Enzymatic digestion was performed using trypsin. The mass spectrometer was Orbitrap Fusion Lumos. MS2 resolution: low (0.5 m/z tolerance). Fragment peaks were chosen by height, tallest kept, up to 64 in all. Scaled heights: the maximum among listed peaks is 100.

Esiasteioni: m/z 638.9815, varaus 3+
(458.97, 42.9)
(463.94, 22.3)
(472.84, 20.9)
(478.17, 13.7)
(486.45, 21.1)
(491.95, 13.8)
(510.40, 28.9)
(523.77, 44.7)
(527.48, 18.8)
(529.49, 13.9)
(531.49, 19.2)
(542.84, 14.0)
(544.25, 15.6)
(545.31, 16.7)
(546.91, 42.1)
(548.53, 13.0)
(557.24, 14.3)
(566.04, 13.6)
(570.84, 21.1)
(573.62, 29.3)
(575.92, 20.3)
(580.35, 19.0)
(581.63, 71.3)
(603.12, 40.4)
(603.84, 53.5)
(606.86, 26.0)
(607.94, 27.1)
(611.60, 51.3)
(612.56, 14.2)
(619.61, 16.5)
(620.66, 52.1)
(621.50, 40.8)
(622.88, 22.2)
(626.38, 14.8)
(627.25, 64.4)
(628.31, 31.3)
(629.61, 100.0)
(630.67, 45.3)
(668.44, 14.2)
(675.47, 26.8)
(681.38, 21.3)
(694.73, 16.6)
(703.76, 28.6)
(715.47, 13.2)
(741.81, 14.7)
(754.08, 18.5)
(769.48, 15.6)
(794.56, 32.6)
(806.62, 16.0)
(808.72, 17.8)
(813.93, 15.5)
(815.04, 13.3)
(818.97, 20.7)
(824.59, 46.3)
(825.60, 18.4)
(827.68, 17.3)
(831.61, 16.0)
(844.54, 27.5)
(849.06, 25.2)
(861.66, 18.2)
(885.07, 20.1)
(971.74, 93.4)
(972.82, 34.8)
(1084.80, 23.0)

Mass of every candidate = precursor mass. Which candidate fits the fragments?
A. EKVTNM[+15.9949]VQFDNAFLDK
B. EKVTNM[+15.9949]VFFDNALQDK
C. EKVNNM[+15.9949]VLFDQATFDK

It's C: EKVNNM[+15.9949]VLFDQATFDK. A count of matched b and y ions gives 3 for A, 3 for B and 14 for C.

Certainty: 99%
Fragment annotation: 510.40 y4, 581.63 y5, 824.59 y7, 971.74 y8, 486.45 y8++, 1084.80 y9, 831.61 b7, 603.84 b10++, 703.76 b12++, 754.08 b13++, 827.68 b14++, 715.47 b6-NH3, 825.60 y7 isotope, 972.82 y8 isotope